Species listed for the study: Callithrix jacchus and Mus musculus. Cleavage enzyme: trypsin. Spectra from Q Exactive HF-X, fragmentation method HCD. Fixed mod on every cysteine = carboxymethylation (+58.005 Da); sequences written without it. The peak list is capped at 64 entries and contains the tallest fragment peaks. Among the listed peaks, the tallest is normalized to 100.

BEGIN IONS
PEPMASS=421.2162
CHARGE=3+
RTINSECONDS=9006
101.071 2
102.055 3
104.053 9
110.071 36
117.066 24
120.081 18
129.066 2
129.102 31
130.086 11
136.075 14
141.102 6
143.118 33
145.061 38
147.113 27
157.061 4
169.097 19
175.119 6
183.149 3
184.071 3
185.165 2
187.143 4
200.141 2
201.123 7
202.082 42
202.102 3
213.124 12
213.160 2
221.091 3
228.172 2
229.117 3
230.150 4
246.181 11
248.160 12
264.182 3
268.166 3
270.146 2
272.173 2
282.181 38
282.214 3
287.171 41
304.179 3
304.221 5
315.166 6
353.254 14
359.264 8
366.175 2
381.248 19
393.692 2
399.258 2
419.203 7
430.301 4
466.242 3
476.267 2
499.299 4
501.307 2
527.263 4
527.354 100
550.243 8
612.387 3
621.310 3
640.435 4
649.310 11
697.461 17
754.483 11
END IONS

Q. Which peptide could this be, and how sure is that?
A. RFDMVHIDTK (0.99)

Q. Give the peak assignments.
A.
147.11 → y1
248.16 → y2
476.27 → y4
304.18 → b2
419.20 → b3
550.24 → b4
649.31 → b5
393.69 → b6(2+)
129.10 → y1-H2O
130.09 → y1-NH3
230.15 → y2-H2O
366.18 → int(HID)
104.05 → immonium M
110.07 → immonium H
120.08 → immonium F

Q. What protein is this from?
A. Disheveled-associated activator of morphogenesis 2 (Daam2, Q80U19, Mus musculus), residues 345 to 354 (shared; other genes: 1).